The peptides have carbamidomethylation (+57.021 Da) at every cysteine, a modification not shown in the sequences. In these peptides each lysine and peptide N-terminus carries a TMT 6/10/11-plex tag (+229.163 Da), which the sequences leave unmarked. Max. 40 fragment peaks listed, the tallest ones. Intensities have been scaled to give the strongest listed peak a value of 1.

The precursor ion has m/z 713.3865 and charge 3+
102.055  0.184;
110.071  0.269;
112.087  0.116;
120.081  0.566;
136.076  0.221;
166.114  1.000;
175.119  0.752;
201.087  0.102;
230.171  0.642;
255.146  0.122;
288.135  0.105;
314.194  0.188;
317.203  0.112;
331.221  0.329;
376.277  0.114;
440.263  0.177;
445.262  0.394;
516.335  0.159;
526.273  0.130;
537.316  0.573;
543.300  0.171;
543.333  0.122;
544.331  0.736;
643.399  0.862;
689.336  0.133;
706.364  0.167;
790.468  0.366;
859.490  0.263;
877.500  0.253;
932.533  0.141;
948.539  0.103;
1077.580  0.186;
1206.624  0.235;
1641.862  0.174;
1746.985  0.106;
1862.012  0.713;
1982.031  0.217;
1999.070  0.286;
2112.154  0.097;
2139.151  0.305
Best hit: SQVVFSAEELIYPDRR
Conf.: 0.99
Mods: only the fixed ones
Chemical formula: C93[13C]4H153N24[15N]O29
Precursor mass error: +0.3 ppm
Share of listed intensity explained: 72%
Cleavages seen: 13 of 15
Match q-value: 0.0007
Protein's organism: Homo sapiens
Observed mass: 2137.138 Da
Ion assignments: 102.06 (Imm-E); 112.09 (Imm-R-NH3); 120.08 (Imm-F); 136.08 (Imm-Y); 166.11 (y2++); 175.12 (y1); 201.09 (int AE); 230.17 (tag ion); 314.19 (y2-NH3); 317.20 (b1); 331.22 (y2); 445.26 (b2); 516.34 (a3); 526.27 (y4-NH3); 543.30 (y4); 544.33 (b3); 643.40 (b4); 689.34 (y5-NH3); 706.36 (y5); 790.47 (b5); 859.49 (b6-H2O); 877.50 (b6); 932.53 (y7); 948.54 (b7); 1077.58 (b8); 1206.62 (b9)

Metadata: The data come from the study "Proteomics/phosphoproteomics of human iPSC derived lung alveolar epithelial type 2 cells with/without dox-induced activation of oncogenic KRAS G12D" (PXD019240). This one is from Homo sapiens. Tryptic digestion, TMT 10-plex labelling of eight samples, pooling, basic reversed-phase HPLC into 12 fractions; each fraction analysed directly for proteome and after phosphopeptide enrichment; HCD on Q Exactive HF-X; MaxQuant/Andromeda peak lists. Proteolysis: trypsin. Analysis was carried out on Q Exactive HF-X. These are deconvoluted peaks, so an ion of higher charge, the precursor included, can appear at its 1+ m/z.